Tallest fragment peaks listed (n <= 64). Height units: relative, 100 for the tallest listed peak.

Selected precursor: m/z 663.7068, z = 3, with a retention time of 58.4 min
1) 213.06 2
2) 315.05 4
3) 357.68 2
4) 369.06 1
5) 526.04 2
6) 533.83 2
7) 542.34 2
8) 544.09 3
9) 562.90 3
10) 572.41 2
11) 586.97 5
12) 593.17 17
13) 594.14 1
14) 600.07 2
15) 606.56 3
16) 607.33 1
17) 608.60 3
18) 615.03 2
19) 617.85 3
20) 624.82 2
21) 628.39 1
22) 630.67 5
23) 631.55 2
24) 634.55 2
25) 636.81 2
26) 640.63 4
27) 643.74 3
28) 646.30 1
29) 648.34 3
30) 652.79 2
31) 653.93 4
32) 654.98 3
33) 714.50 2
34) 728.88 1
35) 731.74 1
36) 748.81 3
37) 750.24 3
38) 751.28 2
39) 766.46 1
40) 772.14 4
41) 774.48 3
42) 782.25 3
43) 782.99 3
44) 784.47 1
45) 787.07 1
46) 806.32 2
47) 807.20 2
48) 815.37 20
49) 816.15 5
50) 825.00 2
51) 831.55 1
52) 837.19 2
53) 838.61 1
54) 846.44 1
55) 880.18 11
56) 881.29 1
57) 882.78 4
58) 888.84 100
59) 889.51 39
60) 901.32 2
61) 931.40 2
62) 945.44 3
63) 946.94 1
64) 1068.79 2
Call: VLFSSNGGVVKGFKFFQK
How sure: strong, 90%
Modifications: none; Chemical formula: C96H145N23O23; Calculated monoisotopic mass: 1988.0884 Da; Backbone bonds with an ion: 5 of 17; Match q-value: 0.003; Protein: Polypyrimidine tract-binding protein 1 (PTBP1, P26599); Protein's organism: Homo sapiens; Precursor neutral mass: 1988.099 Da
Fragment assignments: 213.06 is b2; 593.17 is y16+++; 648.34 is b6; 772.14 is y14++; 815.37 is y15++; 880.18 is y16-H2O++; 888.84 is y16++; 945.44 is y17++

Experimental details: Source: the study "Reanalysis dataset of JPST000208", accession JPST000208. Biological source: Homo sapiens. Recorded for this sample: material: cultured cells; health: colorectal cancer; mixed cell lines: SW480 (non-metastatic) and SW620 (metastatic). Protease for the digest: trypsin. Instrument for these spectra: LTQ Orbitrap Velos. The fragment scans are low resolution (about ±0.5 m/z).